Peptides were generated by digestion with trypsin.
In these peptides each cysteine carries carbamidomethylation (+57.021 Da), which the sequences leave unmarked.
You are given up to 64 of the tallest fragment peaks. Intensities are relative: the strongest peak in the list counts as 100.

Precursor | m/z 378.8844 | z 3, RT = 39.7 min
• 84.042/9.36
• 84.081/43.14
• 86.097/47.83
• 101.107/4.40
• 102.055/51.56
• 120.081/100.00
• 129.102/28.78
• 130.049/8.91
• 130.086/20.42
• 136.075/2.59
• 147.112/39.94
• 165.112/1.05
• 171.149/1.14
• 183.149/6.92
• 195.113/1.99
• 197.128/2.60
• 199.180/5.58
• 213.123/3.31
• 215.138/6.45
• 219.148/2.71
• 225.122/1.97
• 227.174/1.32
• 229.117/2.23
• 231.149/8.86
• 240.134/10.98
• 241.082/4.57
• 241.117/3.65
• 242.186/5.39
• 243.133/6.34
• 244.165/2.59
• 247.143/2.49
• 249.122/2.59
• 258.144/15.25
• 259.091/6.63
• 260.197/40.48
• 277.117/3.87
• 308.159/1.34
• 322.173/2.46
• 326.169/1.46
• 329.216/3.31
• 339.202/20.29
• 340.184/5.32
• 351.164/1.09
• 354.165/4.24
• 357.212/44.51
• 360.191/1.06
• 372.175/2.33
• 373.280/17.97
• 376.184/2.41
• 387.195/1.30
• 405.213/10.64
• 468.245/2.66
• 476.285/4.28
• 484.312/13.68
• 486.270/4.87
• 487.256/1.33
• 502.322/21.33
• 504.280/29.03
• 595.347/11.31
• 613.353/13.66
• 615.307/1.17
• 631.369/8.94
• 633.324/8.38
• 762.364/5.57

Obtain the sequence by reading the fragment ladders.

The precursor has m/z 378.8844 and charge 3+, which gives a neutral mass of 1133.631 Da.

y series read C-terminus first; origin at water plus a proton (19.018):
y1 147.112: +128.094 = K
y2 260.197: +113.085 = L/I
y3 373.280: +113.083 = L/I
y4 502.322: +129.042 = E
y5 631.369: +129.047 = E
MH+ exceeds the last y ion by 503.27, corresponding to a gap, not read here

b series from the N-terminal end, starting value H+ (1.007):
b2 258.144: +257.137 = a gap that could be E + K, or R + T
b3 357.212: +99.068 = V
b4 504.280: +147.068 = F
b5 633.324: +129.044 = E
b6 762.364: +129.040 = E
Gap from the last b ion to MH+ - H2O: 354.26 = a gap, not read here

These steps get as far as [257.137]VFEELLK, leaving the gaps open. I and L are not distinguished.

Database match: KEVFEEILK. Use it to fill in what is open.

Gap 257.137 -> KE (257.138)
The whole peptide comes to 1133.633 Da, against 1133.631 measured.

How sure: 99%
Ions assigned: 120.08 (imm F) | 102.06 (imm E) | 86.10 (imm L/I) | 357.21 (b3) | 84.08 (imm K-NH3) | 260.20 (y2) | 147.11 (y1) | 504.28 (b4) | 129.10 (y1-H2O) | 502.32 (y4) | 130.09 (y1-NH3) | 339.20 (b3-H2O) | 373.28 (y3) | 258.14 (b2) | 484.31 (y4-H2O) | 613.35 (y5-H2O) | 240.13 (b2-H2O) | 631.37 (y5) | 633.32 (b5) | 259.09 (int EE) | 215.14 (int EI-CO) | 243.13 (int EI) | 199.18 (int IL-CO) | 762.36 (b6) | 242.19 (y2-H2O) | 340.18 (b3-NH3) | 486.27 (b4-H2O) | 241.08 (int EE-H2O) | 101.11 (a1) | 476.29 (a4) | 354.17 (int EEI-H2O) | 277.12 (int FE) | 241.12 (b2-NH3) | 329.22 (a3) | 219.15 (int VF-CO) | 249.12 (int FE-CO) | 247.14 (int VF) | 376.18 (int EVF) | 372.18 (int EEI) | 229.12 (int EV) | 225.12 (int EI-H2O) | 308.16 (b5-H2O++) | 487.26 (b4-NH3) | 227.17 (int IL) | 615.31 (b5-H2O)